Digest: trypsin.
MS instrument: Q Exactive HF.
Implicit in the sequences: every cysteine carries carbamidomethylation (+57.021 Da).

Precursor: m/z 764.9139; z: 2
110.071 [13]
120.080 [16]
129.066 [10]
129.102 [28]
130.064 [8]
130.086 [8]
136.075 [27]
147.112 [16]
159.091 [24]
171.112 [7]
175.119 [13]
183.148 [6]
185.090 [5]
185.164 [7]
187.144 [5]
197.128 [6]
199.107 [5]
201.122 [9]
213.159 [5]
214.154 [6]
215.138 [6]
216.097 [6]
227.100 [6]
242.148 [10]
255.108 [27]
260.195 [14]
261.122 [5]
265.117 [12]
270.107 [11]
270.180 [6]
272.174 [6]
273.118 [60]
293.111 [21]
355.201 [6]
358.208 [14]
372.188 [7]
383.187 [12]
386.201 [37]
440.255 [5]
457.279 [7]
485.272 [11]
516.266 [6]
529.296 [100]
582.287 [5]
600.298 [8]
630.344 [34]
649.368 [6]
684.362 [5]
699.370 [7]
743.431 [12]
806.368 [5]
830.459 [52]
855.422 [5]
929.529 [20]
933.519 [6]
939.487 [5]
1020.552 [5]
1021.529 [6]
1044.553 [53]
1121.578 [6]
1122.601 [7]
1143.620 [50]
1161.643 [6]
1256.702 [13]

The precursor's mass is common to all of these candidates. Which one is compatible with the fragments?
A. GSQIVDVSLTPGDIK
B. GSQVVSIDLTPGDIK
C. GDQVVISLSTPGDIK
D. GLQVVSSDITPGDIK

A. Matched b and y ions per candidate: 15 for A, 8 for B, 6 for C and 6 for D.

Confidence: 99%
Ions assigned:
147.11  y1
260.20  y2
529.30  y5
630.34  y6
743.43  y7
830.46  y8
929.53  y9
1044.55  y10
1143.62  y11
1256.70  y12
273.12  b3
386.20  b4
485.27  b5
600.30  b6
699.37  b7
129.10  y1-H2O
130.09  y1-NH3
255.11  b3-H2O
582.29  b6-H2O
358.21  a4
457.28  a5
171.11  TP-CO internal
185.16  IV-CO internal
187.14  LT-CO internal
197.13  LT-H2O internal
199.11  TP internal
201.12  SL internal
213.16  IV internal
214.15  QI-CO internal
215.14  LT internal
216.10  SQ internal
242.15  QI internal
270.11  PGD internal